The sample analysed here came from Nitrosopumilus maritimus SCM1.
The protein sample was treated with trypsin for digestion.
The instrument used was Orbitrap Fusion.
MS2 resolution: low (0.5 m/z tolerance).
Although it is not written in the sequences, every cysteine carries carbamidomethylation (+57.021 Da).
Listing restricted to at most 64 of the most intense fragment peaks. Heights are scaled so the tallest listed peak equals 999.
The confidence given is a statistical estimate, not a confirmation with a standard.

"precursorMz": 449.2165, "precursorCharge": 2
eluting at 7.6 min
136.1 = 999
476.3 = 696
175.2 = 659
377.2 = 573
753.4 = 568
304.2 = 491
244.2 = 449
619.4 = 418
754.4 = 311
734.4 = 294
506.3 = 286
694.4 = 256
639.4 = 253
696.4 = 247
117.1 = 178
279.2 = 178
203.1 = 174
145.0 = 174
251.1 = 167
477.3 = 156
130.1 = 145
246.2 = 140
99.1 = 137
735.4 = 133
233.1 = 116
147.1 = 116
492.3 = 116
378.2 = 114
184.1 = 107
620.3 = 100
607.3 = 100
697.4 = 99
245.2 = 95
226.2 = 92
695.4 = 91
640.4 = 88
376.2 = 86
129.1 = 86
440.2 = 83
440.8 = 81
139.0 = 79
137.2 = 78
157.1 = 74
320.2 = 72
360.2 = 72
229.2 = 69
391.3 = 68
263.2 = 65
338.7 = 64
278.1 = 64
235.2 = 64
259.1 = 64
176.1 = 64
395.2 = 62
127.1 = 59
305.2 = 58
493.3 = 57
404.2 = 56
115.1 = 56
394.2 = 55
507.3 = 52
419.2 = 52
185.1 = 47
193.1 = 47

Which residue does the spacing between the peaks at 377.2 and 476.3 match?
With a residue mass of 99.1, valine (V) matches the gap of 99.1.

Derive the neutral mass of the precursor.
896.418 Da, obtained as 2 × (m/z − 1.00728).

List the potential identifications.
  GSGGYVMAR, probability 99%

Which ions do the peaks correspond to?
m/z 175.2: y1
m/z 246.2: y2
m/z 377.2: y3
m/z 476.3: y4
m/z 639.4: y5
m/z 320.2: y5++
m/z 696.4: y6
m/z 753.4: y7
m/z 145.0: b2
m/z 259.1: b4
m/z 157.1: y1-H2O
m/z 229.2: y2-NH3
m/z 360.2: y3-NH3
m/z 127.1: b2-H2O
m/z 184.1: b3-H2O
m/z 404.2: b5-H2O
m/z 117.1: a2
m/z 394.2: a5
m/z 440.2: precursor-H2O++
m/z 136.1: imm. Y
m/z 378.2: y3 13C
m/z 477.3: y4 13C
m/z 640.4: y5 13C
m/z 697.4: y6 13C
m/z 754.4: y7 13C

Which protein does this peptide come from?
Zinc-ribbon domain-containing protein (Nmar_0209, A9A2X7), residues 12 to 20.

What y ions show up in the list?
y1, y2, y3, y4, y5, y6 and y7.

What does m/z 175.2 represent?
The ion y1 gives the peak at m/z 175.2; it corresponds to the last residue (R), charge 1+.

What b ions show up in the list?
b2 and b4.